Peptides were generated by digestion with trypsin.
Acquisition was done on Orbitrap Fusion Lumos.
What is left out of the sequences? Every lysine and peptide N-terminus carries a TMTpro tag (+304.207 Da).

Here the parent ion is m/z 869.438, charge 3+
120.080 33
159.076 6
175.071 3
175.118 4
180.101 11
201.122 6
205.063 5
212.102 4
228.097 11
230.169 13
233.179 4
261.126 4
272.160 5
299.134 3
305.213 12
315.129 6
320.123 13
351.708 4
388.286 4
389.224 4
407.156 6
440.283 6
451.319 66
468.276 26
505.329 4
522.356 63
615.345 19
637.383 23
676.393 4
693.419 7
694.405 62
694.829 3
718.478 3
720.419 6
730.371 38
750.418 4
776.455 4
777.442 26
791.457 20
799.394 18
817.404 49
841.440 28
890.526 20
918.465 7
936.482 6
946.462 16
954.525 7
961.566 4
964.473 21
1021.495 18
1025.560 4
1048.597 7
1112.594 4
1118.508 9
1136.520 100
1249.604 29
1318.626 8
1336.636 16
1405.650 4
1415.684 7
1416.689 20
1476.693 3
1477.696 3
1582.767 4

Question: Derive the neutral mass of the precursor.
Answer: Mass (neutral) 2605.292 Da, computed as (m/z − 1.00728) × 3.

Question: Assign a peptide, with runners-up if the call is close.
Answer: YFDSFGDLSSASAIM[Oxidation]GN[Deamidated]AK (99%)

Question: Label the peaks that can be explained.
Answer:
mz,ion
120.080,F immonium
159.076,internal-SA
175.071,internal-SS
201.122,internal-LS
205.063,internal-M[Oxidation]G
261.126,internal-IM[Oxidation]
272.160,internal-SAI
305.213,cleaved tag
320.123,internal-FGD
407.156,internal-DSFG
440.283,a1
451.319,y1
468.276,b1
505.329,y2-NH3
522.356,y2
615.345,b2
637.383,y3
676.393,y4-H2O
694.405,y4
730.371,b3
777.442,y5-CH4SO
799.394,b4-H2O
817.404,b4
841.440,y5
890.526,y6-CH4SO
936.482,a5
946.462,b5-H2O
954.525,y6
961.566,y7-CH4SO
964.473,b5
1021.495,b6
1025.560,y7
1048.597,y8-CH4SO
1112.594,y8
1118.508,b7-H2O
1136.520,b7
1249.604,b8
1318.626,b9-H2O
1336.636,b9
1405.650,b10-H2O
1476.693,b11-H2O
1477.696,b11-H2O iso1

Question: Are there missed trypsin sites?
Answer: It has none.